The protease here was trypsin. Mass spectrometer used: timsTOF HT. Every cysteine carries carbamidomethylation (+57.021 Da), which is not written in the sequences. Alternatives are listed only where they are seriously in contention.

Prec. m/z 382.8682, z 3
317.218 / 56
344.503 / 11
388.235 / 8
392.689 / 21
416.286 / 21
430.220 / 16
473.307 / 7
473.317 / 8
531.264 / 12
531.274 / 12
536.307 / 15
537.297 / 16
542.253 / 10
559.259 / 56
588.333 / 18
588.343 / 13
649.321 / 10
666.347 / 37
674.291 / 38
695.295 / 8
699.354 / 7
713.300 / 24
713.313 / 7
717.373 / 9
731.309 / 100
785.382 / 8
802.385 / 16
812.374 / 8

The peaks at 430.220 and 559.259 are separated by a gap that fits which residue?
The difference is 129.039, which corresponds to glutamate (E), residue mass 129.043.

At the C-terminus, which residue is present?
Lysine, symbol K.

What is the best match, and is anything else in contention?
1. SRWEDGVLGK (confidence 99%)

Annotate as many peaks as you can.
{"y3": 317.218, "y4": 416.286, "y5": 473.307, "y6": 588.333, "y7": 717.373, "b3": 430.220, "b4": 559.259, "b5": 674.291, "b6": 731.309, "b6-H2O": 713.300, "b7-H2O": 812.374, "a4": 531.264}

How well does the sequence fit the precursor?
From the calculated m/z, 382.8683, an error of -0.1 ppm follows.